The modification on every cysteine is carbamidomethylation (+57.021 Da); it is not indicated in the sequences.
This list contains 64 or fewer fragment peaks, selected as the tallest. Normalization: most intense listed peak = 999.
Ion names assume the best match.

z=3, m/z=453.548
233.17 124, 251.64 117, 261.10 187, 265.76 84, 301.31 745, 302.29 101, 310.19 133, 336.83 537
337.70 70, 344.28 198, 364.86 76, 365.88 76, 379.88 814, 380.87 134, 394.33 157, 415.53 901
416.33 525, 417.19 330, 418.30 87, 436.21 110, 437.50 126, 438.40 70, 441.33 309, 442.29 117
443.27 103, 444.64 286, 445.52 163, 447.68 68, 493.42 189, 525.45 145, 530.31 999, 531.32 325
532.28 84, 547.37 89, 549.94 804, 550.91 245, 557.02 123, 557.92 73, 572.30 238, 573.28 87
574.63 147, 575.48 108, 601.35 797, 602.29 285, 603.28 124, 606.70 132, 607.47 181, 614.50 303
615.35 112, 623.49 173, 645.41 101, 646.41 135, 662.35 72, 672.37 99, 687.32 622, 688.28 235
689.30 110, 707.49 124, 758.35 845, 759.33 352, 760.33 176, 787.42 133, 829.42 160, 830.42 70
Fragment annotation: y(2) = 310.19; y(3) = 441.33; y(4) = 572.30; y(5) = 687.32; y(5)^2 = 344.28; y(6) = 758.35; y(6)^2 = 379.88; y(7) = 829.42; y(7)^2 = 415.53; b(4) = 530.31; b(4)^2 = 265.76; b(5) = 601.35; b(5)^2 = 301.31; b(6) = 672.37; b(6)^2 = 336.83; b(7) = 787.42; b(7)^2 = 394.33; b(9)^2 = 525.45; b(10)^2 = 606.70; precursor-H2O^3 = 447.68; y(3)+i = 442.29; b(4)+i = 531.32; y(4)+i = 573.28; b(5)+i = 602.29; y(5)+i = 688.28; y(6)+i = 759.33; y(7)+i = 830.42
What it could be:
- RMEIAADMMYK (prob. 99%)
Chemical formula: C57H95N15O17S3; Calculated mass: 1357.6192 Da; Explained intensity: 61%; Cleavages seen: 7 of 10; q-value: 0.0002; Protein: Pyruvate dehydrogenase E1 component subunit alpha (CHLRE_07g337650v5, A0A2K3DKC3); Protein positions: 73-83; Protein's organism: Chlamydomonas reinhardtii; Residues the ladder does not order: R1-I4

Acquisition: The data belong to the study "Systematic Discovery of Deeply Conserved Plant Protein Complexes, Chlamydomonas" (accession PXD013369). In terms of species, the sample is from Chlamydomonas reinhardtii. The sample: run type: fraction series; strain: UTEX 2337 (cell wall-less); material: whole cells; extract: nuclear extract (CelLytic PN kit); method: size exclusion fractionation (BioSep-SEC-s4000), Orbitrap Fusion; fraction: 27. Cleaved with trypsin. Fragment masses are of low resolution, good to about 0.5 m/z.